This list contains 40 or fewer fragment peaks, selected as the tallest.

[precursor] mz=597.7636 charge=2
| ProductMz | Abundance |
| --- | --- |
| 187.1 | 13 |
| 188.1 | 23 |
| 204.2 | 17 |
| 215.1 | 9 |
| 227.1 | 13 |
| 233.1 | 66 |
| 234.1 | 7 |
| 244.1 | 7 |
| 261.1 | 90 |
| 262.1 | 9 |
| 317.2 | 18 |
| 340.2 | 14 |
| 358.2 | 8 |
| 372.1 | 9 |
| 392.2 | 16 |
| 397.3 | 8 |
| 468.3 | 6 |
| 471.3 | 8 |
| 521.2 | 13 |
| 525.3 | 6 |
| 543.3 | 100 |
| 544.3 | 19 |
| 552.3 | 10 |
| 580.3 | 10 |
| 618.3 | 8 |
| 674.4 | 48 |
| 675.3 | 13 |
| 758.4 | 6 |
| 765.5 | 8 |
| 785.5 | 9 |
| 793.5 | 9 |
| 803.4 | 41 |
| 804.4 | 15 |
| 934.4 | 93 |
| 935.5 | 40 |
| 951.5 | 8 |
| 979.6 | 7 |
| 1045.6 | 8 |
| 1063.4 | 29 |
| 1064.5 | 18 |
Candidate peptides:
#1 MEMEMPEIGK 99%
Elemental formula: C49H83N11O17S3
Theoretical neutral mass: 1193.5131 Da
Matched intensity: 79%
Bond coverage: 7 of 9
Observed mass: 1193.513 Da
Order taken from the database: P6-E7, G9-K10
Assigned peaks: y2-NH3 at 187.1; y2 at 204.2; a2 at 233.1; b2-NH3 at 244.1; b2 at 261.1; y3 at 317.2; b3 at 392.2; b4 at 521.2; y5-H2O at 525.3; y5 at 543.3; y5 iso1 at 544.3; y6 at 674.4; y6 iso1 at 675.3; y7-H2O at 785.5; y7 at 803.4; y7 iso1 at 804.4; y8 at 934.4; y8 iso1 at 935.5; y9-H2O at 1045.6; y9 at 1063.4; y9 iso1 at 1064.5

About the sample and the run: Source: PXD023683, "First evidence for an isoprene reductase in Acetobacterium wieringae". Digestion enzyme: trypsin. The instrument in this experiment was Orbitrap Fusion Lumos; ions were fragmented by HCD. Fragment masses are of low resolution, good to about 0.5 m/z.